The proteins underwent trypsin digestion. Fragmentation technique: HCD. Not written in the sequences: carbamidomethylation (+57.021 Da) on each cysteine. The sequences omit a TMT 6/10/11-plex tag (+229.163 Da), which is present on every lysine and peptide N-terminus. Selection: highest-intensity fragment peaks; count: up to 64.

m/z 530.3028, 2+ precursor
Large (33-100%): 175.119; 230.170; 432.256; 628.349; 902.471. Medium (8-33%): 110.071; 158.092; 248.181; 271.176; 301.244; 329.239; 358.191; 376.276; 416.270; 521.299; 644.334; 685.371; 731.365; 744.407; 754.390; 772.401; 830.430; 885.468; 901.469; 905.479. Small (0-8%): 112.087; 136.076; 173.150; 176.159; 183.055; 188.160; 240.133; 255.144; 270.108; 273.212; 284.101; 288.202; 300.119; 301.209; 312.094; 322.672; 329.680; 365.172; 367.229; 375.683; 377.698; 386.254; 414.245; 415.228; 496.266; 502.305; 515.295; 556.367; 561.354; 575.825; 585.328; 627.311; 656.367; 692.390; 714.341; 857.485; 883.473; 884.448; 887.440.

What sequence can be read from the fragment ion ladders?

A precursor at m/z 530.3028 with charge 2+ means a neutral mass of 1058.591 Da.

Here is the y series, read from the C-terminus and starting from water plus a proton (19.018):
y1 175.119: +156.101 = R
y2 288.202: +113.083 = L/I
y4 432.256: +144.054 = a gap that could be G + S
y6 644.334: +212.078 = a gap that could be D + P
y7 731.365: +87.031 = S
Gap between the last y ion and the whole peptide (MH+): 328.23 = V with the terminal +229.16

The b-ion series, read from the N-terminus, with a start of 1.007 (one proton):
b1 329.239: +328.232 = V with the terminal +229.16
b2 416.270: +87.031 = S
b4 628.349: +212.079 = a gap that could be D + P
b5 685.371: +57.022 = G
b6 772.401: +87.030 = S
MH+ less water exceeds the last b ion by 269.19, corresponding to a gap that could be L/I + R

These steps get as far as VS{212.079}GSLR, leaving the gaps open. Each L may be isoleucine.

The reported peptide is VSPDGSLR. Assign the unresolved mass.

PD weighs 212.080, for the gap of 212.079.
Whole peptide: calculated 1058.592 Da, measured 1058.591.

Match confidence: 98%
Explained peaks: 432.256 -> y(4), 230.170 -> whole tag, 175.119 -> y(1), 628.349 -> b(4), 772.401 -> b(6), 329.239 -> b(1), 731.365 -> y(7), 301.244 -> a(1), 416.270 -> b(2), 685.371 -> b(5), 158.092 -> y(1)-NH3, 644.334 -> y(6), 754.390 -> b(6)-H2O, 744.407 -> a(6), 271.176 -> y(2)-NH3, 521.299 -> prec-H2O^2+, 288.202 -> y(2), 270.108 -> internal PDG, 415.228 -> y(4)-NH3, 414.245 -> y(4)-H2O, 714.341 -> y(7)-NH3, 627.311 -> y(6)-NH3, 322.672 -> y(6)^2+, 112.087 -> imm(R-NH3), 300.119 -> internal SPD